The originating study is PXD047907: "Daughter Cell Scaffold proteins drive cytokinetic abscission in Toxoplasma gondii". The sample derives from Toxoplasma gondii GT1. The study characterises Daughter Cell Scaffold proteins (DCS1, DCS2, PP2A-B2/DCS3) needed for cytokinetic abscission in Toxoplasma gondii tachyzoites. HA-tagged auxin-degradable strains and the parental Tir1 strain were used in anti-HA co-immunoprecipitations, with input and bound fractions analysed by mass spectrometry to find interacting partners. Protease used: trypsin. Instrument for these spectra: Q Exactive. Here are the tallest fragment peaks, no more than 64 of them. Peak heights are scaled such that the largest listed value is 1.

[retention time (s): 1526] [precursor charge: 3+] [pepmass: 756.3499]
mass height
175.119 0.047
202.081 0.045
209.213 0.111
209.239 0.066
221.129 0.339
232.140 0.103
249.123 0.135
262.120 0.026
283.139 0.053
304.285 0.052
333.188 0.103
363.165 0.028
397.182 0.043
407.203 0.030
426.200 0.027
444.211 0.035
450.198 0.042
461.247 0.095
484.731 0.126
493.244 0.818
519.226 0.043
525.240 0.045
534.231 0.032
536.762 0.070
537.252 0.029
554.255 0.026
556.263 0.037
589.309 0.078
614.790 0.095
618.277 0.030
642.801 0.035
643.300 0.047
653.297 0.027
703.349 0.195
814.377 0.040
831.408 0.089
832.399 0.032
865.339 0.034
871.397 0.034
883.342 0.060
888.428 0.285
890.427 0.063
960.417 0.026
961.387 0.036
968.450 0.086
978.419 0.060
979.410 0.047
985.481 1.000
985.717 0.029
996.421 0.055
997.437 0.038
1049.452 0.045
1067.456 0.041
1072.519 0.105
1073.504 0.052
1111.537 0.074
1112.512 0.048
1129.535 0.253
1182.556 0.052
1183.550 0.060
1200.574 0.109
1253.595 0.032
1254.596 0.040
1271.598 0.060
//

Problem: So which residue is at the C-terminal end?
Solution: Arginine [R].

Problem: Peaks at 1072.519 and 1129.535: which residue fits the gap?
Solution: Observed 57.016, residue mass 57.021, matched to glycine (G).

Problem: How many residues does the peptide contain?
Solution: Residue count: 23.

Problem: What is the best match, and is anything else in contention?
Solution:
1. TFNSSSSN(+0.98)GLAAGSPGQNQQTGR	very likely

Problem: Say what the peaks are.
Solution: 985.481 [y9] | 493.244 [y9++] | 221.129 [a2] | 888.428 [y8] | 1129.535 [y11] | 703.349 [y6] | 249.123 [b2] | 484.731 [y9-NH3++] | 1200.574 [y12] | 1072.519 [y10] | 333.188 [y3] | 232.140 [y2] | 461.247 [y4] | 831.408 [y7] | 968.450 [y9-NH3] | 589.309 [y5] | 536.762 [y10++] | 978.419 [b10-H2O] | 883.342 [b9] | 1271.598 [y13] | 1183.550 [y12-NH3] | 996.421 [b10] | 283.139 [int PGQ] | 1182.556 [y12-H2O] | 1112.512 [y11-NH3] | 175.119 [y1] | 979.410 [b10-NH3] | 202.081 [int NS] | 525.240 [int PGQNQ] | 1049.452 [b11-H2O] | 397.182 [int PGQN] | 450.198 [b4] | 1067.456 [b11] | 814.377 [y7-NH3] | 1254.596 [y13-H2O iso1] | 556.263 [y11-H2O++] | 865.339 [b9-H2O] | 871.397 [y8-NH3] | 1253.595 [y13-H2O] | 407.203 [y7-H2O++] | 363.165 [b3] | 653.297 [int PGQNQQ] | 262.120 [int FN]